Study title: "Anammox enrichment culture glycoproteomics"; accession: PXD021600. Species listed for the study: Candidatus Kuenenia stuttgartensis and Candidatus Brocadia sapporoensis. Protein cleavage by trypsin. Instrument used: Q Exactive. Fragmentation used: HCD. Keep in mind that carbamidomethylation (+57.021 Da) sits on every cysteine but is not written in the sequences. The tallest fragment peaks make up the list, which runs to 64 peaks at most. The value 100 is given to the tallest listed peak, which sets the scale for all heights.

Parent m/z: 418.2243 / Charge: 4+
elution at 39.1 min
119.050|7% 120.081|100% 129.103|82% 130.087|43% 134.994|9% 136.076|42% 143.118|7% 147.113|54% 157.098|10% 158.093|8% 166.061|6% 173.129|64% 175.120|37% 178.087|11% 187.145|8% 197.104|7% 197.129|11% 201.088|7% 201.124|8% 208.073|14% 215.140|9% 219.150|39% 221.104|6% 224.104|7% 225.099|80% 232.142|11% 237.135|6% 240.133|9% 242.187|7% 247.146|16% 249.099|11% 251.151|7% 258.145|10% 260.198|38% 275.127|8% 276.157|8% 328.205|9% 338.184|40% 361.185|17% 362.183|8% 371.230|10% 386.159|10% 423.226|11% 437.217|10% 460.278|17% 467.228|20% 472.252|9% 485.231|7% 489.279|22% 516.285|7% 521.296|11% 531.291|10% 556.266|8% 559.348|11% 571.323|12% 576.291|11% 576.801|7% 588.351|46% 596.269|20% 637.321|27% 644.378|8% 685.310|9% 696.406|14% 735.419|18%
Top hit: SHIEELQHHVAELK - 99%
PTMs: none
Elemental formula: C73H116N22O23
Monoisotopic mass: 1668.8584 Da
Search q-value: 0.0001
Protein match: Rubrerythrin diiron-binding domain-containing protein (KsCSTR_37640, Q1Q650)
Location: 55-68
Organism: Kuenenia stuttgartiensis
Observed mass: 1668.868 Da
Order not fixed by the main ion series: S1-H2, L6-H8, A11-E12
Fragment matches:
129.103,y1-H2O+
225.099,b2+
147.113,y1+
130.087,y1-NH3+
338.184,b3+
260.198,y2+
596.269,b5+
467.228,b4+
460.278,y4+
696.406,y6+
559.348,y5+
437.217,internal HVAE
371.230,y3-H2O+
556.266,b9++
197.104,a2+
242.187,y2-H2O+